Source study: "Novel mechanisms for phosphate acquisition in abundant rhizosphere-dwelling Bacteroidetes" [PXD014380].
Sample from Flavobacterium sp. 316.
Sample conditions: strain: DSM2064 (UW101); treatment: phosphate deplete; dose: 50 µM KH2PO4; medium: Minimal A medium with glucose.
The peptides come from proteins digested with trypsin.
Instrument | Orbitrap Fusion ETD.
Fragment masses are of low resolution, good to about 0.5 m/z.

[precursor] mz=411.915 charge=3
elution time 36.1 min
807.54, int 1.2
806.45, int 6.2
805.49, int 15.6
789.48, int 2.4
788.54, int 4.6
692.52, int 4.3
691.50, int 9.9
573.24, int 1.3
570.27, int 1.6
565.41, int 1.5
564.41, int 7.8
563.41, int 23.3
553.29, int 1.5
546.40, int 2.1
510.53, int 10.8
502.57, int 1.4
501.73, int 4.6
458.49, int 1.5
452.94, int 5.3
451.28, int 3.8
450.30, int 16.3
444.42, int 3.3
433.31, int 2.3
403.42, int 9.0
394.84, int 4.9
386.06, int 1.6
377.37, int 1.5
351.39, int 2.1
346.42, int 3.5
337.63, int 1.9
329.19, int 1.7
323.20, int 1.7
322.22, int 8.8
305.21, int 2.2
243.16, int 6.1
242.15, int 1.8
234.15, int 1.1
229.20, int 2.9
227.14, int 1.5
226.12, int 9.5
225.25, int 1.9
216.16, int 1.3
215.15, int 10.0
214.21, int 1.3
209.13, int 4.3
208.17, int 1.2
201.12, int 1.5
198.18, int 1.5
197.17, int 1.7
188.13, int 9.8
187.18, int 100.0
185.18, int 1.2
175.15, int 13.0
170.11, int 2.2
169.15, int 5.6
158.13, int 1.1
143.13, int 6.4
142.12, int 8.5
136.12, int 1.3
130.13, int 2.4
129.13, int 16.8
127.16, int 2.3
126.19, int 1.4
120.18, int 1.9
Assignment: TIDVNKLKFR [99%]
Calculated mass: 1232.7241 Da
Residues the ladder does not order: T1-I2
Assignments: y1 = 175.15, y2 = 322.22, y3 = 450.30, y3²⁺ = 226.12, y4 = 563.41, y5 = 691.50, y5²⁺ = 346.42, y6 = 805.49, y6²⁺ = 403.42, y7²⁺ = 452.94, y8²⁺ = 510.53, b2 = 215.15, y3-NH3 = 433.31, y4-NH3 = 546.40, y6-NH3 = 788.54, a2 = 187.18, y3 isotope = 451.28, y4 isotope = 564.41, y5 isotope = 692.52, y6-NH3 isotope = 789.48, y6 isotope = 806.45